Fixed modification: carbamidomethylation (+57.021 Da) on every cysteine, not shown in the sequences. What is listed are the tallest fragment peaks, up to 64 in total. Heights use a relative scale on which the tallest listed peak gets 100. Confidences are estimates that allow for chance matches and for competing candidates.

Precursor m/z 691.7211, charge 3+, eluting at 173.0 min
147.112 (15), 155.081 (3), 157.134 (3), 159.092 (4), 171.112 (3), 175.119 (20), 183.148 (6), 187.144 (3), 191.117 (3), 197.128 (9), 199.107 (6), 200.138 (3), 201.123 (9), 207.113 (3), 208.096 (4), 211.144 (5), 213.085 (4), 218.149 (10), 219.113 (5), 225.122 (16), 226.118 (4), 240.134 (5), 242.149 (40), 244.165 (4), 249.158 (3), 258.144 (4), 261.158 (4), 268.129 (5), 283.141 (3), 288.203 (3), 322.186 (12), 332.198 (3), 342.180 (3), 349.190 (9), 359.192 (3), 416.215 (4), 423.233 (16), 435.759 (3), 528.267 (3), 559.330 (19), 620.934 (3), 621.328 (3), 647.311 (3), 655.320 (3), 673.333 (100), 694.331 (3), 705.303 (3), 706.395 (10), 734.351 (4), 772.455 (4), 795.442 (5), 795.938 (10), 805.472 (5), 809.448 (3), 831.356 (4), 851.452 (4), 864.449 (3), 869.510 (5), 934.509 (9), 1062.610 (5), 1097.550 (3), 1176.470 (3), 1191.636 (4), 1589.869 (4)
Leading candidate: IQLQPTSIEKEVFPIMAK at M+1
Assignment confidence: highly likely
Modified residues: none | Elemental formula: C95H158N22O27S | Theoretical neutral mass: 2071.1387 Da | Cleavages seen: 11 of 17 | Organism: Homo sapiens | Neutral mass: 2072.141 Da (M+1 peak) | Order not shown by the fragments: I1-Q2, L3-Q4, P5-I8, P14-I15
Marked peaks:
147.112 15 y1
155.081 3 ?
157.134 3 ?
159.092 4 ?
171.112 3 ?
175.119 20 ?
183.148 6 ?
187.144 3 ?
191.117 3 ?
197.128 9 ?
199.107 6 ?
200.138 3 y2-18
201.123 9 y2-17
207.113 3 ?
208.096 4 ?
211.144 5 ?
213.085 4 ?
218.149 10 y2
219.113 5 ?
225.122 16 b2-17
226.118 4 ?
240.134 5 ?
242.149 40 b2
244.165 4 ?
249.158 3 ?
258.144 4 ?
261.158 4 ?
268.129 5 ?
283.141 3 ?
288.203 3 ?
322.186 12 ?
332.198 3 ?
342.180 3 ?
349.190 9 y3
359.192 3 ?
416.215 4 ?
423.233 16 ?
435.759 3 ?
528.267 3 internal PTSIE
559.330 19 y5
620.934 3 ?
621.328 3 ?
647.311 3 ?
655.320 3 ?
673.333 100 ?
694.331 3 ?
705.303 3 ?
706.395 10 y6
734.351 4 ?
772.455 4 ?
795.442 5 y14^2
795.938 10 y14^2 13C
805.472 5 y7
809.448 3 ?
831.356 4 ?
851.452 4 ?
864.449 3 ?
869.510 5 ?
934.509 9 y8
1062.610 5 y9
1097.550 3 ?
1176.470 3 ?
1191.636 4 y10
1589.869 4 y14

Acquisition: The origin of the sample is Homo sapiens. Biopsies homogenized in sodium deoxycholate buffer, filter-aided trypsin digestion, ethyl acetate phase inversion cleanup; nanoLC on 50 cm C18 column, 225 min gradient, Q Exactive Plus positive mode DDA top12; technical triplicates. Recorded for this sample: material: colon mucosa biopsy; clinical group: rheumatoid arthritis, gastrointestinal healthy; method: label-free LC-MS/MS, Q Exactive Plus, positive DDA. The peptides result from digestion with trypsin. Fragmentation technique: HCD.